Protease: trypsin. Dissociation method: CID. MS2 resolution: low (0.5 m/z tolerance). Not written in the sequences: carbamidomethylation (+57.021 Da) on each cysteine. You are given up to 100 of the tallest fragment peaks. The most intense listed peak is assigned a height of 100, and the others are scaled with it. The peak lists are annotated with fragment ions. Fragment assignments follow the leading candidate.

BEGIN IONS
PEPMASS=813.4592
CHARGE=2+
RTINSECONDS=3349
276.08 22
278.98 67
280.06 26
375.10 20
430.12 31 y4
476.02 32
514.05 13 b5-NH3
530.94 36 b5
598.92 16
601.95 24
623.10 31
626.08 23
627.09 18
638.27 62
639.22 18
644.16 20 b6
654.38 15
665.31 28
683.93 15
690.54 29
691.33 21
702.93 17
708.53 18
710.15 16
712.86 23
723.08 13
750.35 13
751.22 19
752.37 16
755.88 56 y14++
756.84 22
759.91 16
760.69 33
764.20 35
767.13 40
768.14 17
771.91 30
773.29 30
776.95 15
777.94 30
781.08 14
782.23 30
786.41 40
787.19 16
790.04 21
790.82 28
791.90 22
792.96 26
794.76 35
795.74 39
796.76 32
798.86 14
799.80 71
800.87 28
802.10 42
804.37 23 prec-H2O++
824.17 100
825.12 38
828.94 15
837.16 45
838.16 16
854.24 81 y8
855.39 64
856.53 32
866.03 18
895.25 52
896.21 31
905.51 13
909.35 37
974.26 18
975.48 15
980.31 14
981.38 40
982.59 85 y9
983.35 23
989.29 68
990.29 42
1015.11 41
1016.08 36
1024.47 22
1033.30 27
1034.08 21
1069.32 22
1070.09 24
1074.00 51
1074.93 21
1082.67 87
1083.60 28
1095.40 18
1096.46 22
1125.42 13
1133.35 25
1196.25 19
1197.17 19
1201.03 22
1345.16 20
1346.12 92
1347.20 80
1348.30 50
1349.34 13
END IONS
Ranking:
#1 DSQEALKPLVDVAIK | 0.70
#2 DSQEALKPLVDVALK | 0.30
I/L variants: identical fragment masses.
Measured neutral mass: 1624.904 Da